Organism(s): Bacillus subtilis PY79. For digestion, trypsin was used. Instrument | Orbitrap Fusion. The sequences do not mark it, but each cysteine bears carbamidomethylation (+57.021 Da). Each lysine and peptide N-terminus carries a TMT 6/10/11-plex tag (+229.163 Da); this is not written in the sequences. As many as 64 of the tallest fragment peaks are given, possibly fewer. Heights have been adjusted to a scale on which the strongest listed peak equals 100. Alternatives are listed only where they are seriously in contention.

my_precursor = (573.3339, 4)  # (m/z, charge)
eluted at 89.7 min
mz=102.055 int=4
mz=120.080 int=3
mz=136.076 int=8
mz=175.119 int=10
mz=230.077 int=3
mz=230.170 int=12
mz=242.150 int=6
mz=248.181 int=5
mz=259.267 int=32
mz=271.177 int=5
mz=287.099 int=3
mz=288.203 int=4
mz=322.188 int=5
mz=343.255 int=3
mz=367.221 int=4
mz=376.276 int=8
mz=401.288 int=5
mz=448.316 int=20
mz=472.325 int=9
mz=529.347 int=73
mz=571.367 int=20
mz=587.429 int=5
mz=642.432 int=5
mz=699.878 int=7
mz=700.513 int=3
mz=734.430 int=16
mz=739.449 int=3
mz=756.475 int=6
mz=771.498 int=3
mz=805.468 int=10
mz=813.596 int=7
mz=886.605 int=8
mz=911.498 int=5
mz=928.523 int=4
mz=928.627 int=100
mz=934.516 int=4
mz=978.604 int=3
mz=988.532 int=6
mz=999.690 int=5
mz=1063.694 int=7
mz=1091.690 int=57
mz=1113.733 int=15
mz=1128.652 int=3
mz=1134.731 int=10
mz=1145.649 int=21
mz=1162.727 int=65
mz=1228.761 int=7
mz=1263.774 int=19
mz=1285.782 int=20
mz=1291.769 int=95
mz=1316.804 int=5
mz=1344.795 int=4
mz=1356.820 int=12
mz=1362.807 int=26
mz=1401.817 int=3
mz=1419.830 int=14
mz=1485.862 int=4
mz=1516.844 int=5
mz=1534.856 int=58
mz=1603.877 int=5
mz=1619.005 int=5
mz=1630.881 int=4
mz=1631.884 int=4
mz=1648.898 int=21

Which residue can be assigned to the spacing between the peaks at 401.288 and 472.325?
Taking the difference yields 71.037, in agreement with alanine (A), residue mass 71.037.

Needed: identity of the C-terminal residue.
Arginine, i.e. R.

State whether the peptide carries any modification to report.
No, none to report.

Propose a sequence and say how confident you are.
KLLDYAEAGDNIGALLR
Estimated confidence: confident

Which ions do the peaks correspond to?
b4 928.627
b7 1291.769
y5 529.347
b6 1162.727
b10 1534.856
b5 1091.690
b8 1362.807
b11 1648.898
a7 1263.774
b9 1419.830
intact tag 230.170
a6 1134.731
y1 175.119
y4 472.325
imm Y 136.076
b3 813.596
a5 1063.694
int. IGA 242.150
y7 756.475
y3 401.288
b10-H2O 1516.844
y6 642.432
y9-NH3 911.498
y2-NH3 271.177
b1 587.429
b11-NH3 1631.884
imm E 102.055
y9 928.523
b11-H2O 1630.881
b8-H2O 1344.795
y2 288.203
y7-NH3 739.449
b2 700.513
b9-H2O 1401.817
int. GDN 287.099
int. DN 230.077

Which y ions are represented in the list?
y1, y2, y3, y4, y5, y6, y7 and y9.

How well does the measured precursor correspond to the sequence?
Theory gives m/z 573.3347; the error is then -1.5 ppm.

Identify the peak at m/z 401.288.
The ion y3 gives the peak at m/z 401.288; it corresponds to the last 3 residues (LLR), charge 1+.